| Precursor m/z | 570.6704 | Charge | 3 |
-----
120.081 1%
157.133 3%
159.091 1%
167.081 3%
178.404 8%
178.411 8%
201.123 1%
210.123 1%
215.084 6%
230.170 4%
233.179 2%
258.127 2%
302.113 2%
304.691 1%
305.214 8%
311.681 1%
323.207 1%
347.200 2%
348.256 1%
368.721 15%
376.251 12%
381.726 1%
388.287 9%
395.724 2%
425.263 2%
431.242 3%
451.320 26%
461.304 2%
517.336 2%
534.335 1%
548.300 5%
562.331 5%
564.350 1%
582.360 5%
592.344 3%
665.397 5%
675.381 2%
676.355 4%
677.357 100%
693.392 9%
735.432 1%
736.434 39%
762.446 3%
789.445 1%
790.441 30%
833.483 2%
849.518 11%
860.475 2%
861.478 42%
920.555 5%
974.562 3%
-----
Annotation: 451.32 [y1 +K[+304.2071]] | 582.36 [y2 +M] | 665.40 [y3 +T[-18.0106]] | 736.43 [y4 +A] | 368.72 [y4²⁺] | 849.52 [y5 +I] | 425.26 [y5²⁺] | 920.56 [y6 +A] | 376.25 [b1 +[+304.2071]-A] | 562.33 [b2 +W] | 677.36 [b3 +D] | 790.44 [b4 +I] | 861.48 [b5 +A] | 974.56 [b6 +I] | 564.35 [y2-H2O] | 348.26 [a1] | 534.34 [a2] | 762.45 [a4] | 833.48 [a5] | 215.08 [internal-T[-18.0106]M] | 302.11 [internal-WD] | 159.09 [Imm-W] | 305.21 [whole tag]
Peptide: [+304.2071]-AWDIAIAT[-18.0106]MK[+304.2071] (prob. 90%)
Modified residues: a TMTpro tag on the N-terminus, dehydration on T8 and a TMTpro tag on K10 | Chemical formula: C67[13C]14H130N14[15N]4O19S | Monoisotopic mass: 1708.9831 Da | Precursor mass error: +3.6 ppm | Explained intensity: 80% | Bond coverage: 9 of 9 | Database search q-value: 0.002 | Protein's organism: Homo sapiens | Measured neutral mass: 1708.989 Da

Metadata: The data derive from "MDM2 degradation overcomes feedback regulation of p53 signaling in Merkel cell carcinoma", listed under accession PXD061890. The sample derives from Homo sapiens. The study tests whether degrading MDM2 (KTX-049, KT-253) activates p53 more potently than inhibiting it (DS-3032) in Merkel cell carcinoma. In this dataset, virus-positive MCC cell lines MKL-1 and WaGa were treated in triplicate with DMSO, KTX-049 or DS-3032 for 1 or 24 h. Their proteomes were profiled by TMT multiplexing, with each run being one fraction of a cell-line plex. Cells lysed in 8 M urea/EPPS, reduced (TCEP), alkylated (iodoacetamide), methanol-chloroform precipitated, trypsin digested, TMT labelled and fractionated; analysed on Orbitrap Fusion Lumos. Cleavage enzyme: trypsin. The peptide ions were fragmented by HCD; the mass spectrometer was Orbitrap Fusion Lumos.